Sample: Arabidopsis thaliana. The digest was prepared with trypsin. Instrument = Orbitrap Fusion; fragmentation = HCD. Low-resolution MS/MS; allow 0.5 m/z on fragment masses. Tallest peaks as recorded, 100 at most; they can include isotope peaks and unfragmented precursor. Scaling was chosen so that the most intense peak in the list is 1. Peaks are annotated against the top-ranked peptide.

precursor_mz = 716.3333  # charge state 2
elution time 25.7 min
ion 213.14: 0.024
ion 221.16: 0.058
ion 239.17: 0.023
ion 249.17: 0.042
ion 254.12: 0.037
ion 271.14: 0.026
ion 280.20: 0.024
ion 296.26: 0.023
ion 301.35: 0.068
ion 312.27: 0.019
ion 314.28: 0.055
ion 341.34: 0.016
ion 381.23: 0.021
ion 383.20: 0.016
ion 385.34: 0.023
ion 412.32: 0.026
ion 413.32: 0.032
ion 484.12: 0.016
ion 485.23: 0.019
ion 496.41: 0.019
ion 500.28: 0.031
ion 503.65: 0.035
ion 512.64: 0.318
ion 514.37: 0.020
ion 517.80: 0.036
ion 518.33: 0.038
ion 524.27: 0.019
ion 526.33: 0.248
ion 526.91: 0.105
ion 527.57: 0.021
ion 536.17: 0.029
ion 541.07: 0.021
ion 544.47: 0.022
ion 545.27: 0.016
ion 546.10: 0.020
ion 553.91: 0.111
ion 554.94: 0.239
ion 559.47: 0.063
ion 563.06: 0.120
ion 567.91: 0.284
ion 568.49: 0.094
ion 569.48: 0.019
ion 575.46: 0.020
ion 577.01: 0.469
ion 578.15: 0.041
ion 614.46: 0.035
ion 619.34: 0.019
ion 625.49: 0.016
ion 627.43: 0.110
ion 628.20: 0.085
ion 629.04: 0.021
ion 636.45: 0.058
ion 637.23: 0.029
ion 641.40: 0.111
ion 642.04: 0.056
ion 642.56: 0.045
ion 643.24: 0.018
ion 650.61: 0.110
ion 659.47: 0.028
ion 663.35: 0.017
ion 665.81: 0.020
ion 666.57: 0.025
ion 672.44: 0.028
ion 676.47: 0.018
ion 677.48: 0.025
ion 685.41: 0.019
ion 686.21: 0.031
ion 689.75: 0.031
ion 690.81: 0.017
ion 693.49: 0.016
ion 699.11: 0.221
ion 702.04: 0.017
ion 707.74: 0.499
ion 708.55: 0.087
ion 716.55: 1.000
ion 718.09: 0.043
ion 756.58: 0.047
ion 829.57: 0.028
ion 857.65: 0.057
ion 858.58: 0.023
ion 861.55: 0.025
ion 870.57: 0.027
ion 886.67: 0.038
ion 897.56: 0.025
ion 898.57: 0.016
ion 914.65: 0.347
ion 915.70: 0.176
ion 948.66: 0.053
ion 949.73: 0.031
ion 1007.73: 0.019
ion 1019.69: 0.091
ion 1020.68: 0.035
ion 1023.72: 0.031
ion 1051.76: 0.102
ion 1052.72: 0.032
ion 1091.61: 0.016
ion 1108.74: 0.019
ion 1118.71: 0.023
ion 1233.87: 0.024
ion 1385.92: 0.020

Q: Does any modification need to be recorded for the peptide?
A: Negative.

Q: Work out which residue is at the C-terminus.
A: Lysine [K].

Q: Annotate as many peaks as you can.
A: 301.35 = y_3 +PGK | 544.47 = y_5 +NE | 948.66 = y_9 | 1019.69 = y_10 +A | 314.28 = b_3 +TPD | 484.12 = b_5 +VA | 412.32 = y_4-H2O | 526.33 = y_5-H2O | 627.43 = y_6-H2O | 296.26 = b_3-H2O | 385.34 = a_4 | 707.74 = parent-H2O^2+ | 949.73 = y_9 isotope | 1020.68 = y_10 isotope

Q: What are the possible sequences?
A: TPDVASSETNEPGK
Match confidence: 98%

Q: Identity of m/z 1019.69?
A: The m/z 1019.69 peak is y_10, meaning the last 10 residues (ASSETNEPGK), charge 1+.

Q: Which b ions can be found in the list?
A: b3 and b5.

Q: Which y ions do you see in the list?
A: y3, y5, y9 and y10.

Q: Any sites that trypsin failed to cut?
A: No, none.